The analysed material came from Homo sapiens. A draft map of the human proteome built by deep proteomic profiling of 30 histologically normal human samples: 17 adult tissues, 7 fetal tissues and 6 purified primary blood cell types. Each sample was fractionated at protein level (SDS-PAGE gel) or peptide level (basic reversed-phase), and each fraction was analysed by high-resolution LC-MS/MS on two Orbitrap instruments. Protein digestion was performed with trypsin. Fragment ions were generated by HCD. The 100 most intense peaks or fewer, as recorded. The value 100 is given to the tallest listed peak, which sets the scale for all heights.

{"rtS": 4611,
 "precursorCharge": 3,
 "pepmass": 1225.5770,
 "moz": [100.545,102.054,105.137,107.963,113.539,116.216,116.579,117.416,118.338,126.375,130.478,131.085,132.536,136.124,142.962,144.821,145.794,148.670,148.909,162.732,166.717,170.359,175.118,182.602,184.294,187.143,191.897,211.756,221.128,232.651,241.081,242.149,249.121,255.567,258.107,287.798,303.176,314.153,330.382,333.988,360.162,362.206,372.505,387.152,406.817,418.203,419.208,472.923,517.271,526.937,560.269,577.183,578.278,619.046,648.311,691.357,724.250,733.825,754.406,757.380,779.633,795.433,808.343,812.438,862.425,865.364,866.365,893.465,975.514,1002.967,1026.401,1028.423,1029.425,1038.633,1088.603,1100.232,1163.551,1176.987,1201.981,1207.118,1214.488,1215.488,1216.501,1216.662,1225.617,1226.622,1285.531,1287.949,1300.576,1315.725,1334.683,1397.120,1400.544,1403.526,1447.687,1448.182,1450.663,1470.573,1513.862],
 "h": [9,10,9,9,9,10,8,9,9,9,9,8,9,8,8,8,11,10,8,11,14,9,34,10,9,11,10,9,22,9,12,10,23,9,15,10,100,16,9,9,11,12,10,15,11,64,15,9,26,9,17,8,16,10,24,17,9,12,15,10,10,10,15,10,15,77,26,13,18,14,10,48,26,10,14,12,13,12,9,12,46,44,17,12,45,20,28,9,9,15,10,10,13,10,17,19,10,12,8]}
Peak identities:
- y1 +R, 175.118
- y3 +GA, 303.176
- y4 +D, 418.203
- y5 +V, 517.271
- y6 +M, 648.311
- y7 +C(+57.02), 808.343
- y8 +G, 865.364
- y9 +Y, 1028.423
- y11 +GE, 1214.488
- y12 +A, 1285.531
- y13 +D, 1400.544
- b2 +TF, 249.121
- b3 +L, 362.206
- b5 +TD, 578.278
- b6 +L, 691.357
- b9 +GGG, 862.425
- b10 +L, 975.514
- b11 +L, 1088.603
- b12 +Q, 1216.662
- b13 +V, 1315.725
- b5-H2O, 560.269
- a2, 221.128
- int(LQ), 242.149
- int(QE), 258.107
- int(QEE), 387.152
- imm(E), 102.054
- y4 isotope, 419.208
- y8 isotope, 866.365
- y9 isotope, 1029.425
- y11 isotope, 1215.488
- y11 2nd isotope, 1216.501
Possible sequences: {"TFLTDLGGGLLQVEMVTLQEEDAGEYGC(+57.02)MVDGAR": "99%"}
Modifications: carbamidomethylation on C28 | Molecular formula: C156H248N40O56S3 | Precursor mass error: +3.9 ppm | Bonds covered: 20 of 33 | Protein: Trem-like transcript 1 protein (TREML1, Q86YW5) | Observed mass: 3673.709 Da | Residues the ladder does not order: T1-F2, T4-D5, E14-E21, G24-E25, G32-A33